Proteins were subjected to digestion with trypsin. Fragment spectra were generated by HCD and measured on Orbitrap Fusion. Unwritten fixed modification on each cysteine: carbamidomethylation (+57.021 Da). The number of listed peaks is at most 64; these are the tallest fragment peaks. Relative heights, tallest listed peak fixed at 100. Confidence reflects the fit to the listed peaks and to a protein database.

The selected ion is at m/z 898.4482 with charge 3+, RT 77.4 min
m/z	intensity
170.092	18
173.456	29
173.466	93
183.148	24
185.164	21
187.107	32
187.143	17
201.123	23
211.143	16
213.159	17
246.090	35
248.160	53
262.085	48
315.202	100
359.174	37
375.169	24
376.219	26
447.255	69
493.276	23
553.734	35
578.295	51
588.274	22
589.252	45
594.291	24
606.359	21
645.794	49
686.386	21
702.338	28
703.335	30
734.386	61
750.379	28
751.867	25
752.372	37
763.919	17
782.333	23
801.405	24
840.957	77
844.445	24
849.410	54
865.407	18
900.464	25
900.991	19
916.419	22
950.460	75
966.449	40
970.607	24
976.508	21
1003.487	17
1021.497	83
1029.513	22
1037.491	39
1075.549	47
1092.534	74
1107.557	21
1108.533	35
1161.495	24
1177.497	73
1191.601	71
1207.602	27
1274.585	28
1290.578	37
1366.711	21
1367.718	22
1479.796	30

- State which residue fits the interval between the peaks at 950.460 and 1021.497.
  Measured gap 71.037 versus residue mass 71.037: a match to alanine (A).

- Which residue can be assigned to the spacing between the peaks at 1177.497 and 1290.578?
  A difference of 113.081 is observed; it matches leucine or isoleucine (L/I), residue mass 113.084.

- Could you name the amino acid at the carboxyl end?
  K, lysine.

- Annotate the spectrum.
  248.160	y2
376.219	y3
447.255	y4
578.295	y5
734.386	y7
849.410	y8
950.460	y9
1021.497	y10
1092.534	y11
1191.601	y12
246.090	b2
359.174	b3
588.274	b6
1177.497	b12
1290.578	b13
1003.487	y10-H2O

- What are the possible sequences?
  {"NMITGAAQM[Oxidation]DGAILVVAATDGVMAQTK": 0.95}

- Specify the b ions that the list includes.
  b2, b3, b6, b12 and b13.

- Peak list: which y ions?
  y2, y3, y4, y5, y7, y8, y9, y10, y11 and y12.

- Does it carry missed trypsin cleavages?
  Zero.

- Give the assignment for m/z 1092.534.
  Ion y11 is the peak at m/z 1092.534: the last 11 residues (AATDGVMAQTK), charge 1+.